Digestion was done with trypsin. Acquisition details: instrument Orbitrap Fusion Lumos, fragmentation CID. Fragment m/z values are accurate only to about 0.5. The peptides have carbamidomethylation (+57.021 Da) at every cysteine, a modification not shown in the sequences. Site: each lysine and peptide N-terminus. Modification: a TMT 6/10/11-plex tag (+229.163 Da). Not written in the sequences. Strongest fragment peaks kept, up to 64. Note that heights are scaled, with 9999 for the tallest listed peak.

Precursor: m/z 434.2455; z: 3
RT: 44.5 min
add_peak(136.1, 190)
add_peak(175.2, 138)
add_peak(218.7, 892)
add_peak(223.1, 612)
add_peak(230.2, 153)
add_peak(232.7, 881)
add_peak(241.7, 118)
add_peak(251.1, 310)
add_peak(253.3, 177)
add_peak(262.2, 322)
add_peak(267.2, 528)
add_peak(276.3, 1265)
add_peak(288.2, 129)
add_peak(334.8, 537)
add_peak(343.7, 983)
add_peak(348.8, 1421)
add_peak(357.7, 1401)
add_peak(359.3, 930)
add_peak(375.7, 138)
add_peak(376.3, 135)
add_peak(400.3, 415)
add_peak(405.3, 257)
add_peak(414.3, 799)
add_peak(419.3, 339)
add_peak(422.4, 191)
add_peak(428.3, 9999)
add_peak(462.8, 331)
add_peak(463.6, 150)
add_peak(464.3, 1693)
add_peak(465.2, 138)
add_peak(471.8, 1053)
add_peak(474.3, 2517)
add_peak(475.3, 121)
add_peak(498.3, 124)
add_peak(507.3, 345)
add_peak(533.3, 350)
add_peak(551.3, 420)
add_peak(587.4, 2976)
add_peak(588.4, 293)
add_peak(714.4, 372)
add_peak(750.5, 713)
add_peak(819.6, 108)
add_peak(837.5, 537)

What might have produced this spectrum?
PHSYLDAIR
Reliability: 0.99

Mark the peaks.
imm(Y) (136.1), y1+ (175.2), b2++ (232.7), b3++ (276.3), b4-H2O++ (348.8), b4++ (357.7), y3+ (359.3), b5-H2O++ (405.3), b5++ (414.3), y7++ (419.3), parent-H2O+++ (428.3), b6-H2O++ (462.8), b2+ (464.3), b2+ iso1 (465.2), b6++ (471.8), y4+ (474.3), y4+ iso1 (475.3), b7++ (507.3), b3-H2O+ (533.3), b3+ (551.3), y5+ (587.4), y5+ iso1 (588.4), b4+ (714.4), y6+ (750.5), y7+ (837.5)